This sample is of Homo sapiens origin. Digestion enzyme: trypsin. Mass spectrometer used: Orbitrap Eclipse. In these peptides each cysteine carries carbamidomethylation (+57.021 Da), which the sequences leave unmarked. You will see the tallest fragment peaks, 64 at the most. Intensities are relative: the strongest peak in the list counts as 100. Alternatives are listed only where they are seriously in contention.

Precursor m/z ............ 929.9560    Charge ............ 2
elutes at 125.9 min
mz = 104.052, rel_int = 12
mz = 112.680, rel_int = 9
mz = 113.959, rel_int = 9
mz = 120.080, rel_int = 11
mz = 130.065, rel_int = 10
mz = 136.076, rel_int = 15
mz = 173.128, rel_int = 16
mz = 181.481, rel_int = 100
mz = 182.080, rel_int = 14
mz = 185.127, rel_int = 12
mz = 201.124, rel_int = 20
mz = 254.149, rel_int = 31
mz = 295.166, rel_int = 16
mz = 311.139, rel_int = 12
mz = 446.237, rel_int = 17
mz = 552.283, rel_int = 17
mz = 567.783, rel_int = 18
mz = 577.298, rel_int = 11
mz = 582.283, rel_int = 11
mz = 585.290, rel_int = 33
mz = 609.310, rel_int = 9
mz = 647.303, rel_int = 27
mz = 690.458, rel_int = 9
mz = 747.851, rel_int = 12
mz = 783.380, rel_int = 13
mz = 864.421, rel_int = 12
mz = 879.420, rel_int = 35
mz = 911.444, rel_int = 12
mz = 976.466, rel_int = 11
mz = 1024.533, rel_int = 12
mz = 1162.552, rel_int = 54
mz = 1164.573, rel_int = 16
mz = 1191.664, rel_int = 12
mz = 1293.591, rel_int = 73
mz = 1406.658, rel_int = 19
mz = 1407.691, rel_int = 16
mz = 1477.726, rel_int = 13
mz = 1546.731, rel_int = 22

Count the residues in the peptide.
The peptide is 16 residues long.

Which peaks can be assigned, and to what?
182.080	y1 +Y
295.166	y2 +L
552.283	b5
879.420	b8 +PTE
976.466	b9 +P
1162.552	b10 +W
1293.591	b11 +M
647.303	b11++
1406.658	b12 +L
1477.726	b13 +A
1546.731	b14-H2O
173.128	int. SL-CO
185.127	int. LA
201.124	int. SL
104.052	M immonium
136.076	Y immonium

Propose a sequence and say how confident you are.
#1 SVDLHPTEPWMLASLY	confident

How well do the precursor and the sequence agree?
m/z (calc) = 929.9558; error = +0.2 ppm.

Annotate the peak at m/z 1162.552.
The signal at m/z 1162.552 corresponds to b10, namely the first 10 residues (SVDLHPTEPW), charge 1+.

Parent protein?
Coatomer subunit beta' (COPB2, P35606), residues 20 to 35.